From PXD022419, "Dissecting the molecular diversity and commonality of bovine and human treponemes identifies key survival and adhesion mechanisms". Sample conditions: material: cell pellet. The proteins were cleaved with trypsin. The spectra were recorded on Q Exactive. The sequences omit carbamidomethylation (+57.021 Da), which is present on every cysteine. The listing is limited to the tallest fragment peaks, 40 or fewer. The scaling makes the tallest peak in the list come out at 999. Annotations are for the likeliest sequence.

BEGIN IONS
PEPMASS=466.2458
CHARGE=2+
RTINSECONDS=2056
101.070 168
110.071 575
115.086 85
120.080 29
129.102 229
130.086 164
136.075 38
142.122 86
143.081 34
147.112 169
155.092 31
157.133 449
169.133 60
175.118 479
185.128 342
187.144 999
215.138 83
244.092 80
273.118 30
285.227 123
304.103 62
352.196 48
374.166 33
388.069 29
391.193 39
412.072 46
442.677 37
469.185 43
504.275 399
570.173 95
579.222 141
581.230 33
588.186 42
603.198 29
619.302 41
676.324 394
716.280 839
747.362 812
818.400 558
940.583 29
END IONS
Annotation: 187.144 internal LT-CO; 747.362 y7; 818.400 y8; 175.118 y1; 157.133 a2; 504.275 y4; 676.324 y6; 185.128 b2; 115.086 internal AA-CO; 215.138 internal LT; 244.092 internal AGD; 619.302 y5; 391.193 y3; 143.081 internal AA; 374.166 y3-NH3; 273.118 y2-NH3
Peptide: IAAGDLTDR
Confidence in the match: favoured
Close rivals: IAAGDITDR (outside chance)